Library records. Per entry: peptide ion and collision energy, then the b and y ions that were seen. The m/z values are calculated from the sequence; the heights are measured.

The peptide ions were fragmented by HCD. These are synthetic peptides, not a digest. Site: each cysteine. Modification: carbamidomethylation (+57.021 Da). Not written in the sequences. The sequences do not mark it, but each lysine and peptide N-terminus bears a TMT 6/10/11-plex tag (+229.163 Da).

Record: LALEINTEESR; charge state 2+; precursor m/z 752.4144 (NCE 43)
175.119 569 y1
262.151 999 y2
343.254 819 b1
391.194 280 y3
414.291 719 b2
520.236 70 y4
527.375 360 b3
621.284 70 y5
656.418 719 b4
735.327 60 y6
769.502 180 b5
848.411 170 y7
883.545 110 b6
977.453 80 y8
984.593 30 b7
1090.537 80 y9
1113.635 20 b8
1161.575 170 y10
1242.678 10 b9

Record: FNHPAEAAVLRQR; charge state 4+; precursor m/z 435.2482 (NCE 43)
175.119 450 y1
286.685 30 y4++
303.178 200 y2
314.674 100 b3++
336.219 50 y5++
363.200 20 b4++
371.738 90 y6++
377.239 889 b1
398.719 60 b5++
407.256 370 y7++
459.279 20 y3
471.778 210 y8++
491.282 999 b2
498.759 40 b7++
507.296 400 y9++
555.823 120 y10++
572.363 30 y4
628.340 140 b3
671.431 20 y5
742.468 30 y6
813.505 30 y7
942.548 10 y8
1013.585 10 y9

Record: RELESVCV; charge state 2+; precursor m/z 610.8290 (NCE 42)
118.086 130 y1
278.117 729 y2
379.224 759 b4++
386.271 160 b1
422.740 999 b5++
472.274 240 b6++
515.314 70 b2
552.289 130 b7++
628.398 70 b3
757.441 370 b4
844.473 519 b5
943.541 110 b6

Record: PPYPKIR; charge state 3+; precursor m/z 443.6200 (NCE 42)
175.119 999 y1
288.203 100 y2
327.223 370 b1
371.760 150 y4++
424.276 30 b2
453.292 60 y5++
501.819 270 y6++
521.328 270 b5++
587.339 350 b3
742.514 270 y4
905.577 80 y5
1002.630 440 y6

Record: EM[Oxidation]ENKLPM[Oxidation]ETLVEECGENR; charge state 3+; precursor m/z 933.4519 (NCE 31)
175.119 160 y1
289.162 360 y2
359.213 140 b1
475.226 50 y4
506.248 30 b2
553.799 290 b5++
610.341 999 b6++
635.257 280 y5
658.868 50 b7++
732.386 60 b8++
749.334 40 b4
764.299 260 y6
790.340 200 y13++
796.907 130 b9++
847.431 150 b10++
893.342 290 y7
903.973 160 b11++
953.507 170 b12++
992.410 310 y8
1018.028 110 b13++
1025.511 50 y15++
1082.550 200 b14++
1105.494 180 y9
1147.054 50 y17++
1162.565 30 b15++
1206.542 260 y10
1219.676 160 b6
1255.597 80 b17++
1312.618 60 b18++
1335.584 130 y11
1579.673 270 y13

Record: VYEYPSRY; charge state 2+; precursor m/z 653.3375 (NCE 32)
182.081 110 y1
329.239 350 b1
338.182 50 y2
492.302 200 b2
522.267 310 y4
562.801 380 b7++
621.345 999 b3
685.330 599 y5
784.408 999 b4
814.373 270 y6
881.461 30 b5
968.493 200 b6
977.436 759 y7

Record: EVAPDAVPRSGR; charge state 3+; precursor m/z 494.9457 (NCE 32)
175.119 30 y1
286.667 80 y5++
319.172 30 y3
336.201 20 y6++
359.213 110 b1
371.720 999 y7++
458.281 120 b2
477.759 60 y9++
513.278 70 y10++
529.318 310 b3
562.812 80 y11++
572.326 110 y5
654.859 30 b11++
741.398 629 b5
812.435 200 b6
911.504 30 b7
954.512 30 y9

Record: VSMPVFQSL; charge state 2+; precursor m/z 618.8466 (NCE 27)
132.102 40 y1
219.134 200 y2
329.239 20 b1
347.193 70 y3
416.271 20 b2
494.261 40 y4
547.311 250 b3
690.382 30 y6
743.432 999 b5
890.501 400 b6
1018.559 170 b7
1105.591 20 b8

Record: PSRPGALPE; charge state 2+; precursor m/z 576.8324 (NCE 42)
148.060 50 y1
245.113 999 y2
358.197 50 y3
362.719 60 b5++
398.237 190 b6++
414.255 60 b2
454.779 100 b7++
503.306 40 b8++
570.356 50 b3
583.309 70 y6
724.430 110 b5
739.410 40 y7
795.467 170 b6
826.442 50 y8
908.552 80 b7